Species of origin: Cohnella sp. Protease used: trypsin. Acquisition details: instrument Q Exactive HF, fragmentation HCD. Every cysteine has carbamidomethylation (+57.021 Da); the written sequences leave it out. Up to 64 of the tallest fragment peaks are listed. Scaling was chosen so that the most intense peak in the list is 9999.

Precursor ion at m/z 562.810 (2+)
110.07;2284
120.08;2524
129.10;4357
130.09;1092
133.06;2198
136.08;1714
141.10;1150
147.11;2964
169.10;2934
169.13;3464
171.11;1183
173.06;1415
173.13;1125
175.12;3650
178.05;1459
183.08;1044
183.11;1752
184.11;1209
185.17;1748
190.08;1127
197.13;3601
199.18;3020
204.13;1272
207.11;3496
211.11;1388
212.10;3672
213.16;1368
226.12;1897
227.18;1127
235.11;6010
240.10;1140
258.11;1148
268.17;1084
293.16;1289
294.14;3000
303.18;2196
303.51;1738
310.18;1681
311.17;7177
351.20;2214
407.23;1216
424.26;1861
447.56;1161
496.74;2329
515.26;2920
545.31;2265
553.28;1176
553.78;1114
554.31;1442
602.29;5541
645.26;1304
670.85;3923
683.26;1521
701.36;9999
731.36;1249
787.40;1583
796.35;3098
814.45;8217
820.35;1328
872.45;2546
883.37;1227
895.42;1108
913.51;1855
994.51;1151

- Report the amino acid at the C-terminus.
  R = arginine.

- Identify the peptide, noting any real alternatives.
  NPVIVSPDAGR 99%

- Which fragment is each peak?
    175.12 y1
  184.11 a2
  212.10 b2
  293.16 b3-H2O
  294.14 b3-NH3
  303.18 y3
  311.17 b3
  407.23 b4-NH3
  424.26 b4
  515.26 y5
  602.29 y6
  701.36 y7
  814.45 y8
  913.51 y9

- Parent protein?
  Ribose-phosphate pyrophosphokinase (prs, A0ABT6TR82, Cohnella hashimotonis), residues 164 to 174.